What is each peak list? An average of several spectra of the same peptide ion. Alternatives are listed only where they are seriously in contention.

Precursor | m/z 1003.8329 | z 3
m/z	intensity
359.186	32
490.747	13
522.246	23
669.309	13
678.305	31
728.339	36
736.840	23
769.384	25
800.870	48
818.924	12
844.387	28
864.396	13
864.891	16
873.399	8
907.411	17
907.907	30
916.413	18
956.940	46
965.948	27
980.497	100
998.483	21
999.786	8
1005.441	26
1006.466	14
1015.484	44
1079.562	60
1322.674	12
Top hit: VNYSNEIHDLSTVQSGSVVPTLFYPDK (90%)
PTMs: none | Monoisotopic mass: 3008.4767 Da | Intensity explained: 92% | Bond coverage: 10 of 26 | Protein: Aquaporin NIP2-2 (NIP2-2, Q9ATN2) | Location: 14-40 | Residues the ladder does not order: V1-T12, G16-S17, P20-L22, P25-K27
Matched peaks: 980.497 (y8), 1079.562 (y9), 800.870 (b14²⁺), 956.940 (b18-H2O²⁺), 1015.484 (b19²⁺), 728.339 (b13-NH3²⁺), 359.186 (y3), 678.305 (b12-H2O²⁺), 907.907 (b17-NH3²⁺), 844.387 (b15²⁺), 965.948 (b18²⁺), 769.384 (y14²⁺), 522.246 (y4), 736.840 (b13²⁺), 916.413 (b17²⁺), 907.411 (b17-H2O²⁺), 864.891 (b16-NH3²⁺+i), 1006.466 (b19-H2O²⁺), 490.747 (y8²⁺), 669.309 (y5), 864.396 (b16-NH3²⁺), 1322.674 (y12), 818.924 (y15²⁺)

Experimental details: Source species: Zea mays. Fragmentation technique: CID.